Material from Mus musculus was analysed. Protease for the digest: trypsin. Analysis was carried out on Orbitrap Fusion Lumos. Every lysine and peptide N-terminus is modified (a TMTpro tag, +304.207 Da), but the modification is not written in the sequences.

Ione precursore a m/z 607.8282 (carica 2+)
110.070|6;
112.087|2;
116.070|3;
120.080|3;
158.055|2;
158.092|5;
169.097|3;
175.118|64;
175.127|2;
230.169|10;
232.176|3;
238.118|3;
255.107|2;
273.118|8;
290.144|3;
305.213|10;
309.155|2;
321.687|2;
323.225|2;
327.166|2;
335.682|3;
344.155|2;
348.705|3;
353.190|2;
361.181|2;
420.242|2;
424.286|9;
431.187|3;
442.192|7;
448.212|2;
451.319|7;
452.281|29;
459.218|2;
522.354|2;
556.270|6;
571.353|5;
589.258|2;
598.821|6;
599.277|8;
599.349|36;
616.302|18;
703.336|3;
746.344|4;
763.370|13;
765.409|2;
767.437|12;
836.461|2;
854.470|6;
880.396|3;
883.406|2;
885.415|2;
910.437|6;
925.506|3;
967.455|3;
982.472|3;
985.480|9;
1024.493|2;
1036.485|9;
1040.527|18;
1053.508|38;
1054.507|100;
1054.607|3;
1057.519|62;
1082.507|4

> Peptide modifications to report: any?
No reportable modification.

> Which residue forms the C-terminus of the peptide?
Arginine, written R.

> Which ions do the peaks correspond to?
mz,ion
112.087,imm R-17
120.080,imm F
158.092,y1-17
169.097,internal PA
175.118,y1
273.118,y2-17
290.144,y2
305.213,whole tag
327.166,internal PASA
344.155,y3-17
361.181,y3
424.286,a1
431.187,y4-17
442.192,internal PASAD
448.212,y4
452.281,b1
571.353,a2
598.821,parent-18^2
599.277,y6-17
599.349,b2
616.302,y6
746.344,y7-17
763.370,y7
767.437,b4
836.461,b5-18
854.470,b5
925.506,b6
1040.527,b7

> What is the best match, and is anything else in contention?
FFPASADR (confidence 99%)